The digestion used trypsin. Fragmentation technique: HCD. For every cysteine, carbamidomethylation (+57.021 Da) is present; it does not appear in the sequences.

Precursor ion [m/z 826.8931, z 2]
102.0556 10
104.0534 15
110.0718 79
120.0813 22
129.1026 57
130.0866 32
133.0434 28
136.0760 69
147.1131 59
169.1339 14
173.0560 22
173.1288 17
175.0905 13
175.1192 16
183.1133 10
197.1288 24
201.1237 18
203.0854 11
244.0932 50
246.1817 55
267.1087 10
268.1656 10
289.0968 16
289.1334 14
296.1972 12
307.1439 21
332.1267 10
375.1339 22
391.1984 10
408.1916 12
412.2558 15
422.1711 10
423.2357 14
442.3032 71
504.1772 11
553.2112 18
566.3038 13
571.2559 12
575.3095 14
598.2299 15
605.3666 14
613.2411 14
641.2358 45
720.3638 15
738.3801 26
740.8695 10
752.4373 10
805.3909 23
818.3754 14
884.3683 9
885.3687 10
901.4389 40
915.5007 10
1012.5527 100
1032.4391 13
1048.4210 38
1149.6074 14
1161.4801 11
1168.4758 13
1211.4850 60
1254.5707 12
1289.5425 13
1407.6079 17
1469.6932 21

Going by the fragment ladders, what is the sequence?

Neutral precursor mass: 1651.772 Da, from m/z 826.8931 at charge 2+.

From a start of water plus a proton (19.018), the y ions read from the C-terminal end:
y1 147.1131: +128.0953 = K
y2 246.1817: +99.0686 = V
y4 442.3032: +196.1215 = a gap, perhaps P + V
y5 605.3666: +163.0634 = Y
y6 752.4373: +147.0707 = F
y7 915.5007: +163.0634 = Y
y8 1012.5527: +97.0520 = P
y9 1149.6074: +137.0547 = H
MH+ minus the last y ion: 503.17 = an unresolved gap

Reading the b ions from the N-terminus, with a proton (1.007) as the start:
b ion 173.0560: +172.0487 = a gap, perhaps D + G
b ion 244.0932: +71.0372 = A
b ion 375.1339: +131.0407 = M
b ion 504.1772: +129.0433 = E
b ion 641.2358: +137.0586 = H
b ion 1048.4210: +407.1852 = an unresolved gap
b ion 1211.4850: +163.0640 = Y
b ion 1407.6079: +196.1229 = a gap, perhaps P + V
Step from the last b ion to MH+ less water: 227.16 = a gap, perhaps K + V

That gives [172.0487]AMEHPYFY[196.1229]VK; these steps do not settle the rest.

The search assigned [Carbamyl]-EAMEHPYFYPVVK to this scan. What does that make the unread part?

The gap of 172.0487 is [Carbamyl]-E, calculated 172.048.
The gap of 196.1229 is PV, calculated 196.121.
Whole peptide: calculated 1651.770 Da, measured 1651.772.

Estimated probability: 99%
Peaks accounted for: 102.0556 immonium E; 104.0534 immonium M; 110.0718 immonium H; 120.0813 immonium F; 129.1026 y1-H2O; 130.0866 y1-NH3; 136.0760 immonium Y; 147.1131 y1; 169.1339 internal-PV-CO; 173.0560 b1; 175.0905 internal-AM-CO; 197.1288 internal-PV; 203.0854 internal-AM; 244.0932 b2; 246.1817 y2; 267.1087 internal-EH; 296.1972 internal-PVV; 332.1267 internal-AME; 375.1339 b3; 408.1916 internal-PYF; 442.3032 y4; 504.1772 b4; 571.2559 internal-PYFY; 575.3095 y9^2+; 605.3666 y5; 613.2411 a5; 641.2358 b5; 740.8695 y12^2+; 752.4373 y6; 818.3754 p-NH3^2+; 915.5007 y7; 1012.5527 y8; 1048.4210 b8; 1149.6074 y9; 1211.4850 b9; 1407.6079 b11
Likely interfering peptide: VTENYLCKPEDNIYSIDFTR [z=3] - 175.1192 y1; 201.1237 b2; 423.2357 y3; 738.3801 y6; 901.4389 y7; 1469.6932 y12